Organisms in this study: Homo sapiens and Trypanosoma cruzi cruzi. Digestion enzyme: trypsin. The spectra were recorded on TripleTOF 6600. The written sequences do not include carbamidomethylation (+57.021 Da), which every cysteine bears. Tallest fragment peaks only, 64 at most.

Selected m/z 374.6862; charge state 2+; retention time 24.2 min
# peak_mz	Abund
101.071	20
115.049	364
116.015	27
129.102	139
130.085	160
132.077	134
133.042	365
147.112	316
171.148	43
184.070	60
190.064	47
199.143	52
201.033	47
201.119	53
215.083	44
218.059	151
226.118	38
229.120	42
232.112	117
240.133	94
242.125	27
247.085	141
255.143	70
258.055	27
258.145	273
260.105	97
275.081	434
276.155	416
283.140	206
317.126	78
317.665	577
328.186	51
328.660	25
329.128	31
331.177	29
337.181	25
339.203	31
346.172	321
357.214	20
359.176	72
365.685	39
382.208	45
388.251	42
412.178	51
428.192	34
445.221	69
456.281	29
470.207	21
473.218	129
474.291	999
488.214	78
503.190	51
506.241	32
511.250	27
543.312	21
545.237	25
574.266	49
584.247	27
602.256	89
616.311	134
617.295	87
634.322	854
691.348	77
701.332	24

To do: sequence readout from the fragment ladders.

Precursor record: m/z 374.6862 | charge 2+ | neutral mass 747.358 Da.

y-ion series, C-terminus onward, starting at 19.018 (water plus a proton):
y1 147.112: +128.094 = K
y2 276.155: +129.043 = E
y4 474.291: +198.136 = maybe V + V
y5 634.322: +160.031 = C(+57.02)
y6 691.348: +57.026 = G
From: last y ion; to: whole peptide (MH+); difference: 57.02 = G

b ions, from the N-terminus, starting at a proton (1.007):
b? 115.049: +114.042 = maybe N, or G + G
b? 275.081: +160.032 = C(+57.02)
b? 473.218: +198.137 = maybe V + V
b? 602.256: +129.038 = E
Delta mass, final b ion to full peptide (MH+ minus water): 128.10 = K

These singly charged ions give only part of the sequence: GGC{198.137}EK.

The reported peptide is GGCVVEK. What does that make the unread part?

The gap of 198.137 is VV, calculated 198.137.
The whole peptide comes to 747.359 Da, against 747.358 measured.

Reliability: 95%
Peaks accounted for: 115.049 [b2] | 129.102 [y1-H2O] | 130.085 [y1-NH3] | 133.042 [imm C(cam)] | 147.112 [y1] | 171.148 [internal-VV-CO] | 190.064 [internal-GC-CO] | 199.143 [internal-VV] | 218.059 [internal-GC] | 232.112 [internal-CV-CO] | 247.085 [a3] | 258.145 [y2-H2O] | 260.105 [internal-CV] | 275.081 [b3] | 276.155 [y2] | 317.126 [internal-GCV] | 317.665 [y5 2+] | 328.186 [internal-VVE] | 346.172 [y6 2+] | 357.214 [y3-H2O] | 359.176 [internal-CVV] | 365.685 [prec-H2O 2+] | 445.221 [a5] | 456.281 [y4-H2O] | 473.218 [b5] | 474.291 [y4] | 488.214 [internal-CVVE] | 574.266 [a6] | 584.247 [b6-H2O] | 602.256 [b6] | 616.311 [y5-H2O] | 617.295 [y5-NH3] | 634.322 [y5] | 691.348 [y6]